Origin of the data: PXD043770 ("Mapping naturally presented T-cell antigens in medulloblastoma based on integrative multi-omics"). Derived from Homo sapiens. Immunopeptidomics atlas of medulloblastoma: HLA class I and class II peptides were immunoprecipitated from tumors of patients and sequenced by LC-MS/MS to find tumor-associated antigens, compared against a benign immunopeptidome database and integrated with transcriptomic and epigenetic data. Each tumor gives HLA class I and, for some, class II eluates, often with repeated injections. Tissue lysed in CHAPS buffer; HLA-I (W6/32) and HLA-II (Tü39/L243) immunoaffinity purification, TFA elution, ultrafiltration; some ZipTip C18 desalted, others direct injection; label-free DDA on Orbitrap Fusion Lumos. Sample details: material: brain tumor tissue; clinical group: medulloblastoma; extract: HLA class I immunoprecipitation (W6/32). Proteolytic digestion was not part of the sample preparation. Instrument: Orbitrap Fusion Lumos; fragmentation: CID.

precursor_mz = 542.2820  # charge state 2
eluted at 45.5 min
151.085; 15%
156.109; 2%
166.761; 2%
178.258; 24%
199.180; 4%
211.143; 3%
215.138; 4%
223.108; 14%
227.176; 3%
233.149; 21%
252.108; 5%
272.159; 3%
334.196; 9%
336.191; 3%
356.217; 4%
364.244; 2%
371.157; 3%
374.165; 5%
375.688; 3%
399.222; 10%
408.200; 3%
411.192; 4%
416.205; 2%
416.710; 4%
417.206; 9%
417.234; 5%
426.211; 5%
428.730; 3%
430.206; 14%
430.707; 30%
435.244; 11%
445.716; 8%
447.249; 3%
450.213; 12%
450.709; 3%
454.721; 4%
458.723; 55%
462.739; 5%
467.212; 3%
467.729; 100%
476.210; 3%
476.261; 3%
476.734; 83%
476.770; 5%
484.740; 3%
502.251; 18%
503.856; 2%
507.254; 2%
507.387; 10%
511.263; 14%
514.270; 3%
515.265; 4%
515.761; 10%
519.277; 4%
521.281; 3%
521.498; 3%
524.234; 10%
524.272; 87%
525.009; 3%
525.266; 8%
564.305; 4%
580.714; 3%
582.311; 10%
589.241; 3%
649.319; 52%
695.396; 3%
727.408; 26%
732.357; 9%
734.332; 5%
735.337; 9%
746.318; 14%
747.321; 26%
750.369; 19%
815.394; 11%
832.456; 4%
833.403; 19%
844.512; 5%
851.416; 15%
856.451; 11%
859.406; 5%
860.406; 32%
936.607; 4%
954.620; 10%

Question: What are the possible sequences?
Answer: NHHLFTTTI (firm, 99%)

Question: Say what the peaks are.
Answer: y2 = 233.149, y3 = 334.196, y4 = 435.244, y5 = 582.311, y6 = 695.396, y7 = 832.456, b2 = 252.108, b4 = 502.251, b5 = 649.319, b6 = 750.369, b6++ = 375.688, b7 = 851.416, b7++ = 426.211, b8++ = 476.734, y2-H2O = 215.138, y4-H2O = 417.234, y5-H2O = 564.305, b3-H2O = 371.157, b6-H2O = 732.357, b7-H2O = 833.403, b7-H2O++ = 417.206, b8-H2O++ = 467.729